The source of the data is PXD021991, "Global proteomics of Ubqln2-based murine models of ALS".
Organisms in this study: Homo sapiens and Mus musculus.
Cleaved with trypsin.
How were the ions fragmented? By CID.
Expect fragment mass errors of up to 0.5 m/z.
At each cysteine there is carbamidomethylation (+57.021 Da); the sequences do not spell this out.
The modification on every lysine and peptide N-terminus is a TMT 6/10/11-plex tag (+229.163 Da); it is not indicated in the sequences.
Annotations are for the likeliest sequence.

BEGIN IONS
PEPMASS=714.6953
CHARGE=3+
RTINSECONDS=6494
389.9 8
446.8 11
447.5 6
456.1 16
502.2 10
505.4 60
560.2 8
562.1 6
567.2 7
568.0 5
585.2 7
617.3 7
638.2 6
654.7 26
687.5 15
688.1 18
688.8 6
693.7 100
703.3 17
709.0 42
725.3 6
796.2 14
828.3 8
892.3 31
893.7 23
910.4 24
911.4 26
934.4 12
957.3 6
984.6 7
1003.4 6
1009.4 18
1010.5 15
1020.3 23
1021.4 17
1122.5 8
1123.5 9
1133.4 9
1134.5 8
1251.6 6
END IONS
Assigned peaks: 560.2 [y4], 688.1 [y5], 892.3 [y7], 446.8 [y7++], 1020.3 [y8], 1133.4 [y9], 567.2 [y9++], 638.2 [b3], 725.3 [b4], 796.2 [b5], 910.4 [b6], 1009.4 [b7], 505.4 [b7++], 1122.5 [b8], 654.7 [b10++], 934.4 [b14++], 984.6 [b15++], 1003.4 [y8-NH3], 1021.4 [y8 isotope]
Leading candidate: FFNSANVLQGFQM[Oxidation]HTR
P(correct): 0.99
Mass error: -1.8 ppm | Explained intensity: 47% | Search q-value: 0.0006 | Neutral mass: 2141.064 Da